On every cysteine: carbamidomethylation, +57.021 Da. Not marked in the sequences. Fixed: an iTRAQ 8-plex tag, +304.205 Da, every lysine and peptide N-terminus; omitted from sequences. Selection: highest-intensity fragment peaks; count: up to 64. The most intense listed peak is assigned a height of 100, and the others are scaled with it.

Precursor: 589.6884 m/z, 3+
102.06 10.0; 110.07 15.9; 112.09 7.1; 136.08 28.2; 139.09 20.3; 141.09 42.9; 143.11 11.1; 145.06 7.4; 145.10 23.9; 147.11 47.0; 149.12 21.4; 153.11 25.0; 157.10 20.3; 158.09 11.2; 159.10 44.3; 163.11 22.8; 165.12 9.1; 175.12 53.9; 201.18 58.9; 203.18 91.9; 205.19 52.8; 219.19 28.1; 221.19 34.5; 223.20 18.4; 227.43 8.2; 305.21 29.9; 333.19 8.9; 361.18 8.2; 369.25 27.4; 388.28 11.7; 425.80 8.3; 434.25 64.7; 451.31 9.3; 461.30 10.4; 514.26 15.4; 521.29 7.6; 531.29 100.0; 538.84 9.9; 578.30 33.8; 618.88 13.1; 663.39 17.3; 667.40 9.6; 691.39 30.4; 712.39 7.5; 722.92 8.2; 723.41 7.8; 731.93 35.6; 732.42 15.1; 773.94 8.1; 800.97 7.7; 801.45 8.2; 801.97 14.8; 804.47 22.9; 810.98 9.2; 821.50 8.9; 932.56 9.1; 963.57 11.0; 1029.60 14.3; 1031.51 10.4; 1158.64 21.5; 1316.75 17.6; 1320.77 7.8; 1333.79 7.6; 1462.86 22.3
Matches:
1. ESGLLKPTSAR (prob. 0.99)
Modified residues: only the fixed ones
Monoisotopic mass: 1766.0512 Da
Error: -4.4 ppm
Intensity explained: 34%
Bond coverage: 8 of 10
Precursor neutral mass: 1766.043 Da
Ions assigned: 102.06 (Imm-E) | 112.09 (Imm-R-NH3) | 158.09 (y1-NH3) | 175.12 (y1) | 305.21 (intact tag) | 333.19 (y3) | 434.25 (b1) | 514.26 (y5-NH3) | 521.29 (b2) | 531.29 (y5) | 538.84 (y7++) | 578.30 (b3) | 618.88 (b6++) | 663.39 (a4) | 667.40 (y10++) | 691.39 (b4) | 804.47 (b5) | 963.57 (y6) | 1316.75 (y10-NH3) | 1333.79 (y10)

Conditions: Derived from Capra hircus. Conditions of this sample: strain: Anhui white goat; material: ovary; itraq mix: prepubertal and pubertal ovaries. Peptides were produced with trypsin as the protease. MS/MS acquired on Q Exactive HF.